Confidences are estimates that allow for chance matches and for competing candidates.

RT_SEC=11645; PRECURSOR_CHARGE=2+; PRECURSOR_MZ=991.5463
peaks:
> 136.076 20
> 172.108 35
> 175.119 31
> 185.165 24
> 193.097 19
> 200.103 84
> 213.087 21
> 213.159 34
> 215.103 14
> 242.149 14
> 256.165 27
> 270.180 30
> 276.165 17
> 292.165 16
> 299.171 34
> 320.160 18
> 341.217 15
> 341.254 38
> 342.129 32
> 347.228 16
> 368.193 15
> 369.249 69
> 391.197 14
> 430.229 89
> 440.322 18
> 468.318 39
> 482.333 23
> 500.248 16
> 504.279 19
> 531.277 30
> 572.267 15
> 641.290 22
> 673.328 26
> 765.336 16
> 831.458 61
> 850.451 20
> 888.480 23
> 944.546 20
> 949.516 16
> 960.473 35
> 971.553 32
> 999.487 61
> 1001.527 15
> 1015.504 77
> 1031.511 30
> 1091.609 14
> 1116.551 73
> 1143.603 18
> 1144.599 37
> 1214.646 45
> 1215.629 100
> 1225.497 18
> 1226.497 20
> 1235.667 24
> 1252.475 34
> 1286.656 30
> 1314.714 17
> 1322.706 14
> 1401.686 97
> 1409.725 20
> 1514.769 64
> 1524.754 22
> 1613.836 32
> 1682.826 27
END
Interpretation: LVGVVLN[Deamidated]AVTPGEVESLER, 0.99
Modifications: deamidation on N7; Chemical formula: C87H148N22O30; Theoretical neutral mass: 1981.0732 Da; Matched intensity: 39%; Bond coverage: 11 of 18; Precursor neutral mass: 1981.078 Da; Residues whose order the peaks leave open: L1-V2, P11-E15, S16-E18
Marked peaks: y1 at 175.119, a2 at 185.165, b2 at 213.159, int(VGV) at 256.165, b3 at 270.180, a4 at 341.254, b4 at 369.249, a5 at 440.322, b5 at 468.318, y4 at 504.279, y9 at 1015.504, y10 at 1116.551, y11 at 1215.629, y12 at 1286.656, y13 at 1401.686, y14 at 1514.769, y15 at 1613.836

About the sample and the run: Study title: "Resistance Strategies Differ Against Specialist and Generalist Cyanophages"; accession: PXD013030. The peptides result from digestion with trypsin. MS instrument: Q Exactive | fragmentation: HCD.